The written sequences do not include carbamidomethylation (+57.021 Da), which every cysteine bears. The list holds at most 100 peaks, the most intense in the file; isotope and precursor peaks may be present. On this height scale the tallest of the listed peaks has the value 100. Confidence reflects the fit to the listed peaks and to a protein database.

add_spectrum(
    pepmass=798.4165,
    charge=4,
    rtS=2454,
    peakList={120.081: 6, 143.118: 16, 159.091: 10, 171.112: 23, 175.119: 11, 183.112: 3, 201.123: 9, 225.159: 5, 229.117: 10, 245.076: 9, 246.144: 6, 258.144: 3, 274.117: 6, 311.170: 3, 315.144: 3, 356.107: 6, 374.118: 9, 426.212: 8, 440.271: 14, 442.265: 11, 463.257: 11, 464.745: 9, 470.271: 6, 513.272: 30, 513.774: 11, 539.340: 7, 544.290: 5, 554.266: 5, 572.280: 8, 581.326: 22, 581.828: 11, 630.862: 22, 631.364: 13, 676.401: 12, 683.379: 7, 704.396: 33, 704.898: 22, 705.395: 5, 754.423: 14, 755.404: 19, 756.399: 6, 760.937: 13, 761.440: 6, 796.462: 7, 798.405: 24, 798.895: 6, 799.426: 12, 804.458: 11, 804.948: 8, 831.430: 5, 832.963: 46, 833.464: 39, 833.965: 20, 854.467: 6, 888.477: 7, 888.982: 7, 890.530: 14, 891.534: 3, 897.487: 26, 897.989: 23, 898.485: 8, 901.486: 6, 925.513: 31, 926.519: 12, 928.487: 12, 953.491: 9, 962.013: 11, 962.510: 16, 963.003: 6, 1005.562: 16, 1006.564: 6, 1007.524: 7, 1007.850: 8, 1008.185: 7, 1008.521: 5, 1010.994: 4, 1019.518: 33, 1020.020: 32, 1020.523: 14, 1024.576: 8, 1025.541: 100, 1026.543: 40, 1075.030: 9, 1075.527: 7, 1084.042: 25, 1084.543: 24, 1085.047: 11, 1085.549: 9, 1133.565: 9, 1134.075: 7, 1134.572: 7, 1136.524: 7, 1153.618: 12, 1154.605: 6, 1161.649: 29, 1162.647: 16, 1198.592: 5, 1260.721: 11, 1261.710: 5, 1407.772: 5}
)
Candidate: VAVGKNNLEVEDEEGSLFVGVDTIHVHKR
Posterior probability: 99%
Modified residues: none; Chemical formula: C139H224N40O46; Error: -1.5 ppm; Intensity explained: 70%; Source protein: Chymotrypsin-C (CTRC, Q99895); Position in protein: 84-112; Residues whose order the peaks leave open: V1-A2, V3-N7, G20-V21, T23-I24, H27-K28
Fragment assignments: 175.119 [y1], 440.271 [y3], 539.340 [y4], 676.401 [y5], 890.530 [y7], 1005.562 [y8], 1161.649 [y10], 581.326 [y10²⁺], 1260.721 [y11], 630.862 [y11²⁺], 1407.772 [y12], 704.396 [y12²⁺], 760.937 [y13²⁺], 804.458 [y14²⁺], 832.963 [y15²⁺], 897.487 [y16²⁺], 962.013 [y17²⁺], 1019.518 [y18²⁺], 1084.042 [y19²⁺], 1133.565 [y20²⁺], 1007.524 [y27³⁺], 171.112 [b2], 683.379 [b7], 796.462 [b8], 925.513 [b9], 463.257 [b9²⁺], 1024.576 [b10], 1153.618 [b11], 888.477 [y16-H2O²⁺], 953.491 [y17-NH3²⁺], 1010.994 [y18-NH3²⁺], 1075.030 [y19-H2O²⁺], 143.118 [a2], 183.112 [internal-SL-H2O], 201.123 [internal-SL], 229.117 [internal-EV], 245.076 [internal-ED], 258.144 [internal-GSL], 356.107 [internal-EDE-H2O], 374.118 [internal-EDE], 470.271 [internal-KNNL], 120.081 [Imm-F], 581.828 [y10²⁺ isotope], 631.364 [y11²⁺ isotope], 704.898 [y12²⁺ isotope], 705.395 [y12²⁺ 2nd isotope], 761.440 [y13²⁺ isotope], 833.464 [y15²⁺ isotope], 833.965 [y15²⁺ 2nd isotope], 888.982 [y16-H2O²⁺ isotope], 891.534 [y7 isotope], 897.989 [y16²⁺ isotope], 898.485 [y16²⁺ 2nd isotope], 926.519 [b9 isotope], 962.510 [y17²⁺ isotope], 963.003 [y17²⁺ 2nd isotope], 1006.564 [y8 isotope], 1007.850 [y27³⁺ isotope], 1008.185 [y27³⁺ 2nd isotope], 1008.521 [y27³⁺ 3rd isotope], 1020.020 [y18²⁺ isotope], 1020.523 [y18²⁺ 2nd isotope], 1075.527 [y19-H2O²⁺ isotope], 1084.543 [y19²⁺ isotope], 1085.047 [y19²⁺ 2nd isotope], 1085.549 [y19²⁺ 3rd isotope], 1134.075 [y20²⁺ isotope], 1134.572 [y20²⁺ 2nd isotope], 1162.647 [y10 isotope]

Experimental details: The biological source of the sample is Homo sapiens. The protease here was trypsin. Fragmentation method: HCD.